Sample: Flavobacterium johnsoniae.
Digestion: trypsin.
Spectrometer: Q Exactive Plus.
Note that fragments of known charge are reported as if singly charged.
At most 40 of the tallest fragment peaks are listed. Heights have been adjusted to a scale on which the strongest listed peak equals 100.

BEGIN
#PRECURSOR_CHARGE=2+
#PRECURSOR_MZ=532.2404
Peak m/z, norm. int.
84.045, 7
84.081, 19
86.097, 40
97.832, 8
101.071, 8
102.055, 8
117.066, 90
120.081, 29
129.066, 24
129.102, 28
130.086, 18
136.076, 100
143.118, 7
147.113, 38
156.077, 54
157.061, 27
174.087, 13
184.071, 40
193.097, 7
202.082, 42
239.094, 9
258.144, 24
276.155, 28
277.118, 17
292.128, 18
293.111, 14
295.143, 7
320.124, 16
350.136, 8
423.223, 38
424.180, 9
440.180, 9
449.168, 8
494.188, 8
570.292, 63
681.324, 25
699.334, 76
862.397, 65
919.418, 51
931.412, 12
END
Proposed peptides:
- [Carbamidomethyl]-SGYEFFEK	fairly confident, 90%
Mods: carbamidomethylation on the N-terminus; Theoretical neutral mass: 1062.4658 Da; Precursor mass error: +0.4 ppm; Intensity explained: 78%; Cleavages seen: 7 of 7; Organism: Flavobacterium johnsoniae; Precursor neutral mass: 1062.466 Da; Order not fixed by the main ion series: none
Annotated peaks: 84.045 = imm. E-H2O | 84.081 = imm. K-NH3 | 102.055 = imm. E | 117.066 = a1 | 120.081 = imm. F | 129.102 = y1-H2O | 130.086 = y1-NH3 | 136.076 = imm. Y | 147.113 = y1 | 174.087 = a2 | 184.071 = b2-H2O | 202.082 = b2 | 258.144 = y2-H2O | 276.155 = y2 | 277.118 = internal EF | 293.111 = internal YE | 295.143 = internal FF | 350.136 = internal GYE | 423.223 = y3 | 440.180 = internal YEF | 494.188 = b4 | 570.292 = y4 | 681.324 = y5-H2O | 699.334 = y5 | 862.397 = y6 | 919.418 = y7